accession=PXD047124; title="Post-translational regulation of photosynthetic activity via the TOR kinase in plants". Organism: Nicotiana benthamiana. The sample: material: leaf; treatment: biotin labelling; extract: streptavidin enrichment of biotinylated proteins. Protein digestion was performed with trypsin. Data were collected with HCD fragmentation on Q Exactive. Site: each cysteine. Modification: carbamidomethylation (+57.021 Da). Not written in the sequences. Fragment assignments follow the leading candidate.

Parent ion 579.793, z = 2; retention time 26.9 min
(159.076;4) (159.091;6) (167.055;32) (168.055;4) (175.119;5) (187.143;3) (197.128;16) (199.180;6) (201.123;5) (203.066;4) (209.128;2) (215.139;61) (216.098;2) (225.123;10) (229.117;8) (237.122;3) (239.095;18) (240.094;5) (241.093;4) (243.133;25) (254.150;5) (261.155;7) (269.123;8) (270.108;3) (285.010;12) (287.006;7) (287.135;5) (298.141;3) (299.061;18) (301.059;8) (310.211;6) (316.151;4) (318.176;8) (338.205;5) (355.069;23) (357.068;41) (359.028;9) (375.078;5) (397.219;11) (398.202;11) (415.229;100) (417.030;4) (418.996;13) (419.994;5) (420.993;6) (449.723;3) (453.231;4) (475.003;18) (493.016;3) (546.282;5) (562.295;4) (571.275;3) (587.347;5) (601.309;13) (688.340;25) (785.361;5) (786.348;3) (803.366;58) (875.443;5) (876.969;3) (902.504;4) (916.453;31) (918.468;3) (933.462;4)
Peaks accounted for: y4 (415.229); a2 (215.139); y7 (803.366); y8 (916.453); b2 (243.133); y6 (688.340); y5 (601.309); y4-NH3 (398.202); y4-H2O (397.219); b2-H2O (225.123); internal-PGN (269.123); y3 (318.176); internal-ID (229.117); y2 (261.155); W immonium (159.091); b3-H2O (338.205); y7-H2O (785.361); internal-ID-CO (201.123); internal-IDS (316.151); internal-DS (203.066); b4-H2O (453.231); internal-IDS-H2O (298.141); p-NH3++ (571.275); y7-NH3 (786.348); y8-H2O++ (449.723)
Assignment: ELIDSWPGNK
Probability: 99%
Runners-up: none found
Modified residues: none
Elemental formula: C52H79N13O17
Explained intensity: 56%
Neutral mass: 1157.571 Da
Stretches of unproven order: E1-L2, N9-K10